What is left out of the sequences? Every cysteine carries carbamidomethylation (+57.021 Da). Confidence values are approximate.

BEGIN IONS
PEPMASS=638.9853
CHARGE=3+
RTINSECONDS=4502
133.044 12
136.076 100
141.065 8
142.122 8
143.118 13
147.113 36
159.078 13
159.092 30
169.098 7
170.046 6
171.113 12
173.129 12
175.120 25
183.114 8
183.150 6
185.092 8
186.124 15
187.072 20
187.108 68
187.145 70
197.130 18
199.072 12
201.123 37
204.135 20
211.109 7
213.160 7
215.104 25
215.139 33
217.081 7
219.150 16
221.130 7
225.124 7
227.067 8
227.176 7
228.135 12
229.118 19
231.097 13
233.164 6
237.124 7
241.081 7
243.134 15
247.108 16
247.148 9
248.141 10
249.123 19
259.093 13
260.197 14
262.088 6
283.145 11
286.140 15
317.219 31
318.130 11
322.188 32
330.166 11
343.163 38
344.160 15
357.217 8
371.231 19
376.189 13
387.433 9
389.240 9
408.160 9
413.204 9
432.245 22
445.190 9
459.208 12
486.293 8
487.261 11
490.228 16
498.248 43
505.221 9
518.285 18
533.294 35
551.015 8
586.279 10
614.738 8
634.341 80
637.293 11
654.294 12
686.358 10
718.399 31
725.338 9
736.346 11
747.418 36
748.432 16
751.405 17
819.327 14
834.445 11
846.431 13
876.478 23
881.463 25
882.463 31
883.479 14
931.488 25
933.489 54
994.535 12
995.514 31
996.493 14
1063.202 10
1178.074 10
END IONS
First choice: DVQFYTEVGEITTDLGK
Conf.: high
Error: +4.3 ppm | Intensity explained: 35% | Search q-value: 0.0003
Annotated peaks: 147.11: y1; 204.14: y2; 317.22: y3; 432.25: y4; 533.29: y5; 634.34: y6; 747.42: y7; 876.48: y8; 933.49: y9; 215.10: b2; 343.16: b3; 490.23: b4; 186.12: y2-H2O; 187.11: a2; 286.14: EVG internal; 318.13: TTD internal; 330.17: TEV internal; 136.08: Imm-Y
Another precursor seems to contribute: TLEGECEVLYTVEEIK [z=3] - 215.14: b2; 260.20: y2; 389.24: y3; 518.29: y4; 718.40: y6; 881.46: y7

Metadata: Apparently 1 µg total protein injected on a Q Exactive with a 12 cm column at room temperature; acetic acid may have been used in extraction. The proteins were cleaved with trypsin. Precursor fragmentation: HCD.